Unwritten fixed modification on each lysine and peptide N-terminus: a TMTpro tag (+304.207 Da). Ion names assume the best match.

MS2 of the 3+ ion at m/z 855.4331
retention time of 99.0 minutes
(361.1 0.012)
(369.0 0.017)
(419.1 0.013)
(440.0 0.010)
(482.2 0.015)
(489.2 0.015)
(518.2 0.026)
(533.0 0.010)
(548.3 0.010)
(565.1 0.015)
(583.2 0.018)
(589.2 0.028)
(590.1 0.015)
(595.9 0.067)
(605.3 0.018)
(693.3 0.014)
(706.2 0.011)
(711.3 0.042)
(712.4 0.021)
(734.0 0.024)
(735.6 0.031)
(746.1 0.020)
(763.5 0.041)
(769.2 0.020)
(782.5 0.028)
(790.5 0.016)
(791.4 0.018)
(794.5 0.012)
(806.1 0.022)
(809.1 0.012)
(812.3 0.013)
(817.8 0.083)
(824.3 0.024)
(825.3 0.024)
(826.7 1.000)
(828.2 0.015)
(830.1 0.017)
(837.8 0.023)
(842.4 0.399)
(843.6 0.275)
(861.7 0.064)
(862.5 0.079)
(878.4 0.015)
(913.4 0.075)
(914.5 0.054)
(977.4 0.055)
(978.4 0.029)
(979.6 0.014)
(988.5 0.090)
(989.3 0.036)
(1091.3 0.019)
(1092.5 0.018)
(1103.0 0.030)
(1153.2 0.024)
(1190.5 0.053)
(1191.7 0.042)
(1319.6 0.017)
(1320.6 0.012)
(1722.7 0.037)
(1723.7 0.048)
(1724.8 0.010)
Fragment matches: {"y(5)": 589.2, "y(8) +PGV": 842.4, "y(9) +A": 913.4, "b(1) +N": 419.1, "b(2) +V": 518.2, "b(3) +S": 605.3, "b(5) +TG": 763.5, "b(7) +DV": 977.4, "b(9) +NV": 1190.5, "b(10) +E": 1319.6, "b(11)(2+) +M[Oxidation]": 734.0, "b(13)(2+) +NA": 826.7, "b(14) +A": 1722.7, "b(14)(2+)": 861.7, "b(17)(2+) +PGV": 988.5, "b(20)(2+) +DLT": 1153.2, "y(8)-H2O": 824.3, "y(8)-NH3": 825.3, "b(13)-H2O(2+) or b(13)-NH3(2+)": 817.8, "y(9) 13C": 914.5, "b(7) 13C": 978.4, "b(9) 13C": 1191.7, "b(10) 13C": 1320.6, "b(14) 13C": 1723.7}
First choice: NVSTGDVNVEM[Oxidation]NAAPGVDLTQL (almost certain, 99%)
Modifications: oxidation on M11
Chemical formula: C101[13C]7H179N27[15N]2O40S
Calculated monoisotopic mass: 2563.2760 Da
Precursor error: +0.6 ppm
From protein: Keratin, type I cytoskeletal 10 (KRT10, P13645)
Protein's organism: Homo sapiens
Specificity: one end was not made by the enzyme

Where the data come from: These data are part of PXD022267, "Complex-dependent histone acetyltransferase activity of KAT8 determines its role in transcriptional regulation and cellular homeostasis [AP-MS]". The sample analysed here came from Homo sapiens. The sample: strain: THP-1; material: cells, anti-FLAG immunoprecipitate; treatment: anti-FLAG pull-down; mixed bait: parental, FLAG-KANSL2, FLAG-KANSL3, FLAG-KAT8. Proteins were digested with trypsin. Run on Orbitrap Fusion Lumos, fragmented with CID. Fragment masses are of low resolution, good to about 0.5 m/z.